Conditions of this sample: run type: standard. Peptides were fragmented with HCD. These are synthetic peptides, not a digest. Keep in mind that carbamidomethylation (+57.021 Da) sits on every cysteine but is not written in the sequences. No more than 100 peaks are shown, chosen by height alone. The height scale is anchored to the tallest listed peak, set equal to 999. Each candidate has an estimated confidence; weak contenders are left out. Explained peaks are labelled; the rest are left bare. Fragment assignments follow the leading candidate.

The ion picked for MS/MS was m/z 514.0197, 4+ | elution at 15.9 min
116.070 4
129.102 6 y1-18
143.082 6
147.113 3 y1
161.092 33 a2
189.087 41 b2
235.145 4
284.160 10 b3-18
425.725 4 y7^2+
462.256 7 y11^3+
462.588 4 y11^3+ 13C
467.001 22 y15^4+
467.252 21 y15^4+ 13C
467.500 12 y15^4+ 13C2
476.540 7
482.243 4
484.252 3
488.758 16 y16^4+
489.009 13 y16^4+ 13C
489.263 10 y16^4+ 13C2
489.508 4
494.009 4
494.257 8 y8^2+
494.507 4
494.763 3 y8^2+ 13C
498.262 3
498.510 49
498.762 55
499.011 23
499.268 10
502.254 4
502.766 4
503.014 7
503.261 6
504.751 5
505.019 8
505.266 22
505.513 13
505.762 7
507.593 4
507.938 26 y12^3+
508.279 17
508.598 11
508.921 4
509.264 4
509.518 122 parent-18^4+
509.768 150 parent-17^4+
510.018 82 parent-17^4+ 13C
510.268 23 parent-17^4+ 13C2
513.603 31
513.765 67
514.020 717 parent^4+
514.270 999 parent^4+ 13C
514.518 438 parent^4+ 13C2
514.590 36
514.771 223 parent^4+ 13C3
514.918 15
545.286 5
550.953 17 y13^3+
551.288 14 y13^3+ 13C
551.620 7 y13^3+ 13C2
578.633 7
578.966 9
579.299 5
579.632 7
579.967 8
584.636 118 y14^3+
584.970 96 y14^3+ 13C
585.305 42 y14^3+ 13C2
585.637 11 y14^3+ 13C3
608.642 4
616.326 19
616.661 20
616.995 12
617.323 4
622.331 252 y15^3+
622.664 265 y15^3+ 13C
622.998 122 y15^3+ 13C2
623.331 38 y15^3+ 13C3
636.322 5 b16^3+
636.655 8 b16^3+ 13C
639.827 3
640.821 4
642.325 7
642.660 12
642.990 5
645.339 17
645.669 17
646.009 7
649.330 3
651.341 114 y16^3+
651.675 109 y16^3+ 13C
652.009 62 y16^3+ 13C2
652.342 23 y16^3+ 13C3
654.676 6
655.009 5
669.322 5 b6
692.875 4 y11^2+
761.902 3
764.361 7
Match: TSLTEHQRIHTGERPYK, 0.99
Modified residues: none
Elemental formula: C88H141N29O28
Calculated mass: 2052.0501 Da
Precursor mass error: -0.2 ppm
Bonds covered: 9 of 16
Neutral mass: 2052.050 Da
Order taken from the database: Q7-I9, T11-Y16